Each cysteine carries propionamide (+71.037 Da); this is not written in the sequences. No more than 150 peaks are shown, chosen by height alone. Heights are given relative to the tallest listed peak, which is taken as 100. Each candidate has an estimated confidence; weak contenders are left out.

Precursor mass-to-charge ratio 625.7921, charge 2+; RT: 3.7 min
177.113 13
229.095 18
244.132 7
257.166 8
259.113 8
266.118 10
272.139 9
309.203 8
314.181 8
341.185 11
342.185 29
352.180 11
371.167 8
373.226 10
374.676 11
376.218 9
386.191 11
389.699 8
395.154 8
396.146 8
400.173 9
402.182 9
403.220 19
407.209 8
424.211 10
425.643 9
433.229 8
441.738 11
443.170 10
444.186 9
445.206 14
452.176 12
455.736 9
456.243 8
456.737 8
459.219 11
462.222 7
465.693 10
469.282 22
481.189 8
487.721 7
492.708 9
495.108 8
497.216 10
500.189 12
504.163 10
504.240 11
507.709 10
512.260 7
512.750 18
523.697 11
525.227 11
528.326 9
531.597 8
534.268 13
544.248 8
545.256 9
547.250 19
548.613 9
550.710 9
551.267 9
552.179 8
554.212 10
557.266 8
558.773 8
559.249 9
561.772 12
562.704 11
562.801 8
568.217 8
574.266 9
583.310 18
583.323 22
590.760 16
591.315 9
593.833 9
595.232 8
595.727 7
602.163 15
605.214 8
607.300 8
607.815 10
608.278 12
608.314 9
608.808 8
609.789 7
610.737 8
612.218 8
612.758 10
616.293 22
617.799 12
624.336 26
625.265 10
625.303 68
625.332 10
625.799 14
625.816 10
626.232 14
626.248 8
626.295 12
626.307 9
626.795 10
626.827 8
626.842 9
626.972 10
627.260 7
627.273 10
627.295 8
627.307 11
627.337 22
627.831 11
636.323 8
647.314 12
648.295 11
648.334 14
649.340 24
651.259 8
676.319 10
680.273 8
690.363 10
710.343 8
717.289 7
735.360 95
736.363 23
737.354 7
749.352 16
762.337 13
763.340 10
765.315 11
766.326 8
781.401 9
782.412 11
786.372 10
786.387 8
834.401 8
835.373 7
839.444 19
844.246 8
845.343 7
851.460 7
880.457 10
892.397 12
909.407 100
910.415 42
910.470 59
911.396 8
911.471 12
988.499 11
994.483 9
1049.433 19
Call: GGNLCSGGASTAGK
Confidence in the match: 0.90
Calculated mass: 1249.5721 Da; Error: -2.0 ppm; Explained intensity: 18%; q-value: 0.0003; Species: Homo sapiens; Residues whose order the peaks leave open: G1-N3, A9-S10, T11-K14
Peak identities:
229.095  b3
376.218  y4
591.315  y7
625.799  precursor^2
648.334  y8
717.289  b8
735.360  y9
736.363  y9+i
892.397  y10-NH3
909.407  y10
910.415  y10+i

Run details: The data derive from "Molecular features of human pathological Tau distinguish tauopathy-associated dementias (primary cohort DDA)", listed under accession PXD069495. Derived from Homo sapiens. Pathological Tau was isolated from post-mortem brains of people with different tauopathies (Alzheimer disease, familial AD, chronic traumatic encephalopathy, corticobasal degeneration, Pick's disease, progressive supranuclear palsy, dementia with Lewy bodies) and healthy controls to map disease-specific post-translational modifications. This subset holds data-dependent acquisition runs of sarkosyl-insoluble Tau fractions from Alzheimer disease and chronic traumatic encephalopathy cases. Recorded for this sample: material: cerebral cortex; clinical group: chronic traumatic encephalopathy; extract: sarkosyl-insoluble fraction. Proteins were proteolysed with trypsin. The experiment used timsTOF Pro as its mass spectrometer.